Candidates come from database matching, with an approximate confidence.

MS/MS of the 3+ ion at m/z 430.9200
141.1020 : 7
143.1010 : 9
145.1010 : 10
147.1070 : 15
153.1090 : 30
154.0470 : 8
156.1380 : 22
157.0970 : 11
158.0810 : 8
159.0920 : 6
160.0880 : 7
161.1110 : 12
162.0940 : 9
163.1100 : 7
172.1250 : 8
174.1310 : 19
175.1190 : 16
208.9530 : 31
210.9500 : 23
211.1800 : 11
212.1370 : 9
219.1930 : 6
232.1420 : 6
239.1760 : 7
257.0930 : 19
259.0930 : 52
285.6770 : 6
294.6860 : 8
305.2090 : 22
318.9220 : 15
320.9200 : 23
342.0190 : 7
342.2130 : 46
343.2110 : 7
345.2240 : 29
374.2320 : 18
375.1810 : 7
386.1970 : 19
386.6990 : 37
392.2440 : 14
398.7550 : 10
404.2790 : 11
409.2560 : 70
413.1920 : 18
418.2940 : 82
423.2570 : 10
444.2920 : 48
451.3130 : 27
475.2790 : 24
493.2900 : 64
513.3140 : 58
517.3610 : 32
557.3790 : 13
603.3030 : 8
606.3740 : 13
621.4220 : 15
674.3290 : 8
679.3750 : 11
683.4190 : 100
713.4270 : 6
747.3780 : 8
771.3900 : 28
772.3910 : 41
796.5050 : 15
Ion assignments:
| m/z | ion |
|---|---|
| 418.2940 | b1 |
| 513.3140 | y5 |
| 175.1190 | y1 |
| 679.3750 | b3 |
| 343.2110 | y3 |
| 713.4270 | y7 |
Ranked matches:
1) (+304.21)-LC(+57.02)TVGLAPR: fairly confident
Modified residues: an iTRAQ 8-plex tag on the N-terminus and carbamidomethylation on C2 | Mass error: -3.9 ppm | Matched intensity: 13% | Bonds covered: 6 of 8 | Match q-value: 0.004 | Protein match: Mitochondrial phosphate carrier protein (PTTT1_LOCUS47326, A0A8J9SF90) | Order not shown by the fragments: G5-L6, A7-P8

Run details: Taxon: Phaeodactylum tricornutum. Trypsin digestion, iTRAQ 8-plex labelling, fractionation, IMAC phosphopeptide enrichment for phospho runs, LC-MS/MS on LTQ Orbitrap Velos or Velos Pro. Recorded for this sample: material: cells. Cleaved with trypsin. Instrument of acquisition: LTQ Orbitrap Velos.